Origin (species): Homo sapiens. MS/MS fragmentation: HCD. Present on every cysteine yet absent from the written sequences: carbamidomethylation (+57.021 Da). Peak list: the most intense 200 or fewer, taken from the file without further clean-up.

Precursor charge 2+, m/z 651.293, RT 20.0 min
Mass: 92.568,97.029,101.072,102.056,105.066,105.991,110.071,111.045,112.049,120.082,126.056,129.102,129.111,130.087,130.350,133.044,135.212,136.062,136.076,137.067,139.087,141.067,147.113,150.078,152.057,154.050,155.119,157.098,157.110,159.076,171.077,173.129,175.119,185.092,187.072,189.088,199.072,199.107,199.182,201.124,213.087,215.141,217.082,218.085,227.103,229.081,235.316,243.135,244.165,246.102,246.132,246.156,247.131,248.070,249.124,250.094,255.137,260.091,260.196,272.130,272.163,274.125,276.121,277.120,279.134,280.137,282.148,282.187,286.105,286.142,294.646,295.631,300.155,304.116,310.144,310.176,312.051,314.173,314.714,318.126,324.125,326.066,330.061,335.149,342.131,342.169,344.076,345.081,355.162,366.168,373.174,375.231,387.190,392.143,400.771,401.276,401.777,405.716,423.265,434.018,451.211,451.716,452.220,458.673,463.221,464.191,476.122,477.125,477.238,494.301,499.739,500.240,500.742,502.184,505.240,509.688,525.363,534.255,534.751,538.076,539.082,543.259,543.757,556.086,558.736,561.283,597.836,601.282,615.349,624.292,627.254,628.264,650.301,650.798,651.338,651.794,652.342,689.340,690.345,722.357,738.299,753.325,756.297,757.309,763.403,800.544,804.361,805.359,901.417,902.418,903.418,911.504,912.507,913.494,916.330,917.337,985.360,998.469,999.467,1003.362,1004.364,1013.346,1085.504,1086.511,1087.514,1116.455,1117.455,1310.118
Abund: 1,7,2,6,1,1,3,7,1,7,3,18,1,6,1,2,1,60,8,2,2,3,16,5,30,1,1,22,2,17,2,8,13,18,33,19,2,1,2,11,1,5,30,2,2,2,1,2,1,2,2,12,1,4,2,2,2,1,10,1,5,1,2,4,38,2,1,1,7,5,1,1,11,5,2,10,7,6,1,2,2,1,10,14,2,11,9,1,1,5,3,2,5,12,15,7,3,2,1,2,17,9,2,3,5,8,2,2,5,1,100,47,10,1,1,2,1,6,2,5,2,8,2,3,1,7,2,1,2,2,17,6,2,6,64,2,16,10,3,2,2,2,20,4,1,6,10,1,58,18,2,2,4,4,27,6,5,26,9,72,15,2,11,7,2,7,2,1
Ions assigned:
499.739 y8^2
901.417 y7
500.240 y8^2 isotope
217.082 b2
998.469 y8
189.088 a2
902.418 y7 isotope
451.211 y7^2
175.119 y1
246.156 y2
1085.504 y9
689.340 y5
500.742 y8^2 2nd isotope
804.361 y6
451.716 y7^2 isotope
999.467 y8 isotope
543.259 y9^2
1086.511 y9 isotope
286.105 b3-H2O
561.283 y4
102.056 imm E
534.255 y9-H2O^2
304.116 b3
690.345 y5 isotope
903.418 y7 2nd isotope
543.757 y9^2 isotope
199.072 b2-H2O
452.220 y7^2 2nd isotope
101.072 imm Q
157.110 y1-H2O
1087.514 y9 2nd isotope
218.085 b2 isotope
753.325 internal PPDQWE
276.121 a3
805.359 y6 isotope
Best match: SESPPDQWEAR
Conf.: 0.99
Elemental formula: C55H80N16O21
Calculated monoisotopic mass: 1300.5684 Da
Intensity explained: 34%
Backbone bonds with an ion: 8 of 10
Source protein: Stalled ribosome sensor GCN1 (GCN1, Q92616)
Order taken from the database: S1-E2, W8-E9
Likely co-fragmented peptide: DALSCEYECR (2+), giving b2 187.072, b3 300.155, y2 335.149, b4 387.190, y3 464.191, y4 627.254, y5 756.297, y6 916.330, y7 1003.362